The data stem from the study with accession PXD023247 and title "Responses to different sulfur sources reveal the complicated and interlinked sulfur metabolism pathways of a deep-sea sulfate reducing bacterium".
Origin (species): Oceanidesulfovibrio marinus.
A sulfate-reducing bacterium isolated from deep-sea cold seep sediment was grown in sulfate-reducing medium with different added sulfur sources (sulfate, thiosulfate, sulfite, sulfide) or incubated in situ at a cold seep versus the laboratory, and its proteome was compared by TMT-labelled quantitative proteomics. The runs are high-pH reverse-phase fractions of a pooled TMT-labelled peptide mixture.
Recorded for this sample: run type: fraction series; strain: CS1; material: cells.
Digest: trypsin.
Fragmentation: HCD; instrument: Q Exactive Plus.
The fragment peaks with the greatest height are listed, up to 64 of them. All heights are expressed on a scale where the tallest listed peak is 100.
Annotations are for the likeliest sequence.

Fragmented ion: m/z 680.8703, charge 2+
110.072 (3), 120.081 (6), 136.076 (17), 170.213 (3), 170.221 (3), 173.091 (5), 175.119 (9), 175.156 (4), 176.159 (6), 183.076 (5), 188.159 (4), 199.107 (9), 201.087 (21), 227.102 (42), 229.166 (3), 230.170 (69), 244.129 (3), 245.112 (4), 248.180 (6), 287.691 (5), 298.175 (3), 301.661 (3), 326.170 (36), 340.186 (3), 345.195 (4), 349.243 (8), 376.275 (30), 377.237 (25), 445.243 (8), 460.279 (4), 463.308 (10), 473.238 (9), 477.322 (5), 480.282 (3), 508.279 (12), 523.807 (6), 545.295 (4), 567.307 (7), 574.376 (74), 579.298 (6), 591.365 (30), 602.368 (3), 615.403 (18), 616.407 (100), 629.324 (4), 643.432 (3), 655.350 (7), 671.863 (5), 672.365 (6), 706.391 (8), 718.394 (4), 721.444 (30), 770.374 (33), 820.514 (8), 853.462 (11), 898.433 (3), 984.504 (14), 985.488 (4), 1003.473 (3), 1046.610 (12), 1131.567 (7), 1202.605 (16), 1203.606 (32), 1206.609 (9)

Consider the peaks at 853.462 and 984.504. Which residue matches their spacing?
Difference 131.042, in line with methionine (M) (residue mass 131.040).

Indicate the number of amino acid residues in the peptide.
It contains 7 residues.

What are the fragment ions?
| m/z | ion |
|---|---|
| 376.275 | y1 +K[TMT6plex] |
| 463.308 | y2 +S |
| 591.365 | y3 +Q |
| 706.391 | y4 +D |
| 853.462 | y5 +F |
| 984.504 | y6 +M |
| 377.237 | b1 +[TMT6plex]-F |
| 508.279 | b2 +M |
| 655.350 | b3 +F |
| 770.374 | b4 +D |
| 898.433 | b5 +Q |
| 349.243 | a1 |
| 480.282 | a2 |
| 671.863 | precursor-H2O++ |
| 120.081 | imm F |
| 230.170 | cleaved tag |
| 672.365 | precursor-H2O++ isotope |

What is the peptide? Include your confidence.
[TMT6plex]-FMFDQSK[TMT6plex]
Reliability: confident, 99%

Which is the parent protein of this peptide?
HAD family phosphatase (DQK91_13320, A0A6P1ZF41), residues 90 to 96.

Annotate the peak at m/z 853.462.
The signal at m/z 853.462 is annotated y5: the last 5 residues (FDQSK), charge 1+.